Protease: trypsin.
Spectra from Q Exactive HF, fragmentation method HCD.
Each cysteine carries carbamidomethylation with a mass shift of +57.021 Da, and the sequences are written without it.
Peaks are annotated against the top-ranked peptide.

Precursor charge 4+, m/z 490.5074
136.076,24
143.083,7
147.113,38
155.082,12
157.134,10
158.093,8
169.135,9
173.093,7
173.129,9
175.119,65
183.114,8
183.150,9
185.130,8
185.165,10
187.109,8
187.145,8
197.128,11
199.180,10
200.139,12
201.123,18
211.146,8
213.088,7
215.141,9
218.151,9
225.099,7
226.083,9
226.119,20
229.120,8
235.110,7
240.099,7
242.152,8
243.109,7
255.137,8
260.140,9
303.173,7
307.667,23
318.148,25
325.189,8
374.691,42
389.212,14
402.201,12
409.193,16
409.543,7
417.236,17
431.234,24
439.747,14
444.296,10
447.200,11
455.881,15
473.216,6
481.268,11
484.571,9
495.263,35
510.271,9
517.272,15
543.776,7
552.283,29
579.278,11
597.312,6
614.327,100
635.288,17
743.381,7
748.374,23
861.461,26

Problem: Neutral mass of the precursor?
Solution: M = (m/z − 1.00728) × 4 = 1958.000 Da.

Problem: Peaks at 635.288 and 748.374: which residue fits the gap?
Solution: The gap comes to 113.086. The residue that fits is leucine or isoleucine (L/I), residue mass 113.084.

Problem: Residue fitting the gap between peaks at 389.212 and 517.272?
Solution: Gap 128.060: glutamine (Q), residue mass 128.059.

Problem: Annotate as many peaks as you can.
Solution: 158.093 = y1-NH3; 175.119 = y1; 226.119 = internal PQ; 242.152 = internal IQ; 243.109 = internal QN; 307.667 = y5++; 318.148 = b5++; 325.189 = internal PQV; 374.691 = b6++; 389.212 = y3; 409.193 = b3; 431.234 = b7++; 495.263 = b8++; 517.272 = y4; 543.776 = b9-NH3++; 552.283 = b9++; 597.312 = y10-H2O++; 614.327 = y5; 635.288 = b5; 748.374 = b6; 861.461 = b7

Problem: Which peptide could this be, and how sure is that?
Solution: DRHPELIQNLEPQVDR - very high

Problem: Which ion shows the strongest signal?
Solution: The signal at m/z 614.327 is annotated y5: the last 5 residues (PQVDR), charge 1+.

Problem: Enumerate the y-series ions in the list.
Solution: y1, y3, y4 and y5.

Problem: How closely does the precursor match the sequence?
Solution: Taking 490.5065 as the calculated m/z, the error equals +1.8 ppm.